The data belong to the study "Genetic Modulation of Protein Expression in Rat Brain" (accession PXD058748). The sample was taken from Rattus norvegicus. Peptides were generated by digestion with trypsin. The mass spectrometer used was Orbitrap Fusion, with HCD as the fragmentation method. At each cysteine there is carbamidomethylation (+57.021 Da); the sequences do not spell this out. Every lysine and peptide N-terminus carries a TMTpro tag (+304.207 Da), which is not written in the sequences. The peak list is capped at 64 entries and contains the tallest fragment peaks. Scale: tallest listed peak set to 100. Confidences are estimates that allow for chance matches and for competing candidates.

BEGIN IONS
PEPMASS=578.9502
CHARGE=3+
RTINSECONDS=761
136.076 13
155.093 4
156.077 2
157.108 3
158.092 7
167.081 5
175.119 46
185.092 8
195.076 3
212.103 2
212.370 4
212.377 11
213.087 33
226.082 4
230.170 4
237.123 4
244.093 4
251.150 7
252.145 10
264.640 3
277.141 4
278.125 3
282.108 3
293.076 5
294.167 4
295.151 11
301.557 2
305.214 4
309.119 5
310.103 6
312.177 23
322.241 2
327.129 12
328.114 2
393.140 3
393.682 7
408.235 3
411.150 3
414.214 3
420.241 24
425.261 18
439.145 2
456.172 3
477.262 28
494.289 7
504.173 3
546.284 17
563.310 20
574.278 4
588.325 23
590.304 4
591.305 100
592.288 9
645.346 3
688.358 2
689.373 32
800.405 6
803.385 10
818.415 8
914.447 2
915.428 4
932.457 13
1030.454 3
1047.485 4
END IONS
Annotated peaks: {"175.119": "y1 +R", "312.177": "y2 +H", "425.261": "y3 +L", "588.325": "y4 +Y", "689.373": "y5 +T", "818.415": "y6 +E", "932.457": "y7 +N", "1047.485": "y8 +D", "420.241": "b1 +D", "477.262": "b2 +G", "591.305": "b3 +N", "688.358": "b4 +P", "803.385": "b5 +D", "157.108": "y1-18", "158.092": "y1-17", "294.167": "y2-18", "295.151": "y2-17", "408.235": "y3-17", "800.405": "y6-18", "914.447": "y7-18", "915.428": "y7-17", "1030.454": "y8-17", "574.278": "b3-17", "563.310": "a3", "185.092": "internal-PD-28", "212.103": "internal-NP", "213.087": "internal-PD", "226.082": "internal-NE-18", "244.093": "internal-NE", "251.150": "internal-LH", "327.129": "internal-NPD", "414.214": "internal-YLH", "456.172": "internal-PDNE", "136.076": "imm Y", "305.214": "cleaved tag"}
Putative peptide: DGNPDNETYLHR
Match probability: 0.99
Elemental formula: C67[13C]7H112N20[15N]2O26; Monoisotopic mass: 1733.8294 Da; Mass error: -0.3 ppm; Matched intensity: 78%; Bond coverage: 11 of 11; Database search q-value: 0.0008; Residues the ladder does not order: none